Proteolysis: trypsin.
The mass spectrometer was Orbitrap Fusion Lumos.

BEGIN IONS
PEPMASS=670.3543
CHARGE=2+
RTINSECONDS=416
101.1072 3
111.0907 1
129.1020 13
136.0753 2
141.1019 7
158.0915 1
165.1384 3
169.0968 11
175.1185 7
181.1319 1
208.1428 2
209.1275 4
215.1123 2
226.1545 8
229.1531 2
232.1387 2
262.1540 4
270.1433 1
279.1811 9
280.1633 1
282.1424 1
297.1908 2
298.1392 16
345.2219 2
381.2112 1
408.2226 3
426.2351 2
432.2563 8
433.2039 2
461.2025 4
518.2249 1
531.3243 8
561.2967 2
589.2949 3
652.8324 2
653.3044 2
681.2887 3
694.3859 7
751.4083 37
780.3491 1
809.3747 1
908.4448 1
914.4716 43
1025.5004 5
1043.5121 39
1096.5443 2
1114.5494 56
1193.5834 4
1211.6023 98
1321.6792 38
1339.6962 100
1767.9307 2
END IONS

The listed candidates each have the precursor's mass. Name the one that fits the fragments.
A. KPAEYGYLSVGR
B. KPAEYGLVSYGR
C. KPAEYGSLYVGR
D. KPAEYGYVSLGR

D, namely KPAEYGYVSLGR.

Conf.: 99%
Fragment matches: 1339.70 (p+), 1211.60 (y11+), 1114.55 (y10+), 914.47 (y8+), 1043.51 (y9+), 751.41 (y7+), 298.14 (int(PAE)), 169.10 (int(PA)), 279.18 (b3-H2O+), 226.15 (b2+), 531.32 (y5+), 432.26 (y4+), 694.39 (y6+), 141.10 (int(PA-CO)), 175.12 (y1+), 1025.50 (y9-H2O+), 1193.58 (y11-H2O+), 209.13 (b2-NH3+), 461.20 (int(PAEY)), 589.29 (b5+), 101.11 (a1+), 408.22 (b4-H2O+), 681.29 (int(PAEYGY)), 136.08 (immonium Y), 426.24 (b4+), 232.14 (y2+), 297.19 (b3+), 208.14 (b2-H2O+), 215.11 (y2-NH3+), 1096.54 (y10-H2O+), 345.22 (y3+), 280.16 (b3-NH3+), 809.37 (b7+), 908.44 (b8+), 158.09 (y1-NH3+), 518.22 (int(PAEYG))